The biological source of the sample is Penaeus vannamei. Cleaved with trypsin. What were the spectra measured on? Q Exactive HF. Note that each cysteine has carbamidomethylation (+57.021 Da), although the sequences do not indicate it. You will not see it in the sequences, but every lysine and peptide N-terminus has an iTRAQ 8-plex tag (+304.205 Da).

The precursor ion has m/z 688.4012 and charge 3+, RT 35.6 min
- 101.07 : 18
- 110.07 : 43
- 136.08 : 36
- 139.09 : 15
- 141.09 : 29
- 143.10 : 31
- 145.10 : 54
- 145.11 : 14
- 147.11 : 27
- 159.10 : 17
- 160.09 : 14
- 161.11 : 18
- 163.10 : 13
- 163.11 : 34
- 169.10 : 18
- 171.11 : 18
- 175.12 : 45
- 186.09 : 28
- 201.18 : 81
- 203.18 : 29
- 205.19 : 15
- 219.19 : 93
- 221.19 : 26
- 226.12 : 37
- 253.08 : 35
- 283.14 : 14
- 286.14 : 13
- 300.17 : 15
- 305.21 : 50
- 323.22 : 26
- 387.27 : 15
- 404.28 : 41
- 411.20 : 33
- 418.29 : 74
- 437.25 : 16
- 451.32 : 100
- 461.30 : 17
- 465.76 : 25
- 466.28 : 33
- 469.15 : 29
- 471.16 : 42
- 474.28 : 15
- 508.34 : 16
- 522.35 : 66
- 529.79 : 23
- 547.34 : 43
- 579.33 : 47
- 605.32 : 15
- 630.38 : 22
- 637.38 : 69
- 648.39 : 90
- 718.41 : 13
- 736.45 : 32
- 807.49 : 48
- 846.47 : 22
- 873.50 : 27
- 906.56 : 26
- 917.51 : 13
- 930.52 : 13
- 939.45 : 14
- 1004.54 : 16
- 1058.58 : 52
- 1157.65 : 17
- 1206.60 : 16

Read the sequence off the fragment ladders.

Converting the precursor at m/z 688.4012 (3+) to neutral mass gives 2062.182 Da.

Here is the y series, read from the C-terminus and starting from water plus a proton (19.018):
y1 451.32: +432.30 = K(+304.21)
y2 522.35: +71.03 = A
y3 637.38: +115.03 = D
y4 736.45: +99.07 = V
y5 807.49: +71.04 = A
y6 906.56: +99.07 = V
Step from the final y ion to the whole peptide (MH+): 1156.63 = an unresolved gap

The b ladder begins at 1.007 (a proton) and is read from the N-terminus:
b1 418.29: +417.28 = L/I with the terminal +304.21
b2 547.34: +129.05 = E
b3 648.39: +101.05 = T
b5 873.50: +225.11 = perhaps P + Q (order unknown)
b6 930.52: +57.02 = G
b7 1058.58: +128.06 = Q
b8 1157.65: +99.07 = V

What the steps support is LET[225.11]GQVVAVDAK; they leave the rest open. Read L as L or I.

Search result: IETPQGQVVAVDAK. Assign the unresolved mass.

- PQ: calculated 225.111, observed 225.11
Peptide mass: 2062.188 Da (calculated).

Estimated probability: 0.99
Ion assignments:
imm. Q: 101.07
internal-PQG: 283.14
internal-AVD: 286.14
internal-PQGQ: 411.20
b1: 418.29
y1: 451.32
y2: 522.35
b2: 547.34
b3-H2O: 630.38
y3: 637.38
b3: 648.39
y4: 736.45
y5: 807.49
b5: 873.50
y6: 906.56
b6: 930.52
b7: 1058.58
b8: 1157.65